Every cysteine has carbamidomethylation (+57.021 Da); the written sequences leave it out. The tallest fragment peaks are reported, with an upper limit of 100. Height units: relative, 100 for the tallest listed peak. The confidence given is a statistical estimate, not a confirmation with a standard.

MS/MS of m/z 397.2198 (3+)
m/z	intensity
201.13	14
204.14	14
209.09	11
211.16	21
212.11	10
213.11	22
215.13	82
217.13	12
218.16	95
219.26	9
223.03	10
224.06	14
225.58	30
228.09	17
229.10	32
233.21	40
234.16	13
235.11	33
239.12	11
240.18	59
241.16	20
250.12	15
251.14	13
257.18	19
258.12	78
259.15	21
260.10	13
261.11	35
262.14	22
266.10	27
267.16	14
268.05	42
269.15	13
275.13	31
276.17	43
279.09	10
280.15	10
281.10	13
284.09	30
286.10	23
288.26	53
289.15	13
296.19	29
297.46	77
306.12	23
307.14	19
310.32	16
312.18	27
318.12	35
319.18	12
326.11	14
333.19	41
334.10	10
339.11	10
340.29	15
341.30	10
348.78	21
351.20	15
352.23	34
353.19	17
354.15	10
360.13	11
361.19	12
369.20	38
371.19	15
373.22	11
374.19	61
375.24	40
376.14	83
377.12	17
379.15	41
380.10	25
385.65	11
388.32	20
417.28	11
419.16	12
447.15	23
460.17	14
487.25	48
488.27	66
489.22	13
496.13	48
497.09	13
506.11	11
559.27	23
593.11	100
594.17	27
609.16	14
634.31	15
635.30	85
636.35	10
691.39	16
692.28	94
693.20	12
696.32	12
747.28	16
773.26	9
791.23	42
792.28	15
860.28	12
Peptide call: VVIPSTPYDAK
Assignment confidence: favoured, 80%
Peak identities: 218.16 (y(2)); 284.09 (a(3)); 297.46 (y(5)^2+); 312.18 (b(3)); 333.19 (y(3)); 593.11 (y(5)); 594.17 (y(5) iso1)

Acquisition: The sample was sourced from Bacillus subtilis subsp. subtilis NCIB 3610 = ATCC 6051 = DSM 10. Experimental condition: strain: NCIB 3610; material: pellicle biofilm cells; time: 32 h. The proteins had been digested by trypsin. The spectra were recorded with HCD fragmentation. Fragments were measured at unit resolution, so match them within 0.5 m/z.